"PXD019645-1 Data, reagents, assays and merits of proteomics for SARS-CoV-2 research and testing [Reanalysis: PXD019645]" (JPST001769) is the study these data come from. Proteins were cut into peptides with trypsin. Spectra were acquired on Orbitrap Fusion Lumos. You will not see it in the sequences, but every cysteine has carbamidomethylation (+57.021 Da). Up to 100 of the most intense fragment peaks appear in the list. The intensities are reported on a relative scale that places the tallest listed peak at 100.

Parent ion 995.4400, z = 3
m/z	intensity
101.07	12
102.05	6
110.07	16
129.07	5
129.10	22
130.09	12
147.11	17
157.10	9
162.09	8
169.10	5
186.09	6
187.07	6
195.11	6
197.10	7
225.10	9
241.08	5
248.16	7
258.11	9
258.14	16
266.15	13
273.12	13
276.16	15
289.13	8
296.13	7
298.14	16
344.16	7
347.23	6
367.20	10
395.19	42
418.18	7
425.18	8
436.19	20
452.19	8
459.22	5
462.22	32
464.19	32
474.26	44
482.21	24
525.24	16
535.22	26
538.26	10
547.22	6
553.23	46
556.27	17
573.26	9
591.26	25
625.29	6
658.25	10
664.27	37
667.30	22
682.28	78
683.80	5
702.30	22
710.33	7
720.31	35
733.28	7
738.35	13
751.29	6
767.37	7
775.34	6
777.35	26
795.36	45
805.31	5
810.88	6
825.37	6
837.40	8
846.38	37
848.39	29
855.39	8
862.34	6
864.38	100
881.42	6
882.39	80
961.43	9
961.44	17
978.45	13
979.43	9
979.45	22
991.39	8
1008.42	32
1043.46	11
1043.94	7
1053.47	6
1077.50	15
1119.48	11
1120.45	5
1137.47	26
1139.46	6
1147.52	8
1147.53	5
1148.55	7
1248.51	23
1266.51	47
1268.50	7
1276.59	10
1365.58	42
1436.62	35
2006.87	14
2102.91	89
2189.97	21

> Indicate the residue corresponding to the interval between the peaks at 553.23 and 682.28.
The residue mass of glutamate (E) is 129.04, which matches the gap of 129.05.

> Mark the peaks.
101.07: imm. Q | 102.05: a1 | 110.07: imm. H | 129.10: y1-H2O | 130.09: y1-NH3 | 147.11: y1 | 169.10: int. PA | 186.09: int. GQ | 187.07: int. EG | 195.11: int. PP | 197.10: int. SH-CO | 225.10: int. SH | 241.08: b2-NH3 | 258.11: b2 | 258.14: y2-H2O | 266.15: int. PPA | 273.12: int. SGQ | 276.16: y2 | 289.13: int. CK | 296.13: y5 2+ | 298.14: int. PAE | 344.16: int. SGQA | 395.19: int. PPAE | 418.18: int. ECK | 425.18: int. SHAE | 462.22: y4 | 464.19: b4-H2O | 525.24: a5 | 535.22: b5-H2O | 547.22: int. EECK | 553.23: b5 | 573.26: y5-H2O | 591.26: y5 | 664.27: b6-H2O | 682.28: b6 | 702.30: y6-H2O | 720.31: y6 | 767.37: a7 | 777.35: b7-H2O | 795.36: b7 | 848.39: y7 | 864.38: b8-H2O | 882.39: b8 | 961.44: b9-H2O | 979.45: b9 | 991.39: y8-NH3 | 1008.42: y8 | 1120.45: y9-NH3 | 1137.47: y9 | 1147.53: b11 | 1248.51: y10-H2O | 1266.51: y10 | 1276.59: b12 | 1365.58: y11 | 1436.62: y12 | 2102.91: y19

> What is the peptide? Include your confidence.
EQSHAEISPPAESGQAVEECKEEGEEK 0.99

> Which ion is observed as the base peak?
It is b8-H2O at m/z 864.38: the first 8 residues (EQSHAEIS), charge 1+ after loss of water.